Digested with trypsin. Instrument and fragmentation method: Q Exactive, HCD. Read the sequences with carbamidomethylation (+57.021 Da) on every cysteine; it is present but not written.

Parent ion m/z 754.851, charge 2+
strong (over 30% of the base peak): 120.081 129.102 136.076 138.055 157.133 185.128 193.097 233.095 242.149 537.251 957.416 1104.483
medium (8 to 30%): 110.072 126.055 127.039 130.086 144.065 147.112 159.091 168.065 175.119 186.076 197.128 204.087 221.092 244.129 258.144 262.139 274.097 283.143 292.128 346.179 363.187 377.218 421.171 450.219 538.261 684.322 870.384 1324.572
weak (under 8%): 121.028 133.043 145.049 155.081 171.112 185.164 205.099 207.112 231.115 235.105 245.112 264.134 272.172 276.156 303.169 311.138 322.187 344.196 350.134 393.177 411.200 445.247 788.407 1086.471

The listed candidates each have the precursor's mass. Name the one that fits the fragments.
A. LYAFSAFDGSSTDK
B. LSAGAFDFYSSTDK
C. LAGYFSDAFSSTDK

C = LAGYFSDAFSSTDK. Matched ions (b and y): 5 for A, 5 for B and 12 for C.

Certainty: almost certain
What each peak is: {"imm F": 120.081, "y1-H2O+": 129.102, "y1-NH3+": 130.086, "imm Y": 136.076, "y1+": 147.112, "a2+": 157.133, "b2+": 185.128, "int. GY-CO": 193.097, "int. GY": 221.092, "b3+": 242.149, "y2-H2O+": 244.129, "y2-NH3+": 245.112, "y2+": 262.139, "int. YF-CO": 283.143, "int. AGY": 292.128, "int. YF": 311.138, "int. FSD": 350.134, "y3+": 363.187, "int. AFSS": 393.177, "int. FSDA": 421.171, "y4+": 450.219, "y5+": 537.251, "y6+": 684.322, "y8+": 870.384, "y9+": 957.416, "y10-H2O+": 1086.471, "y10+": 1104.483, "y12+": 1324.572}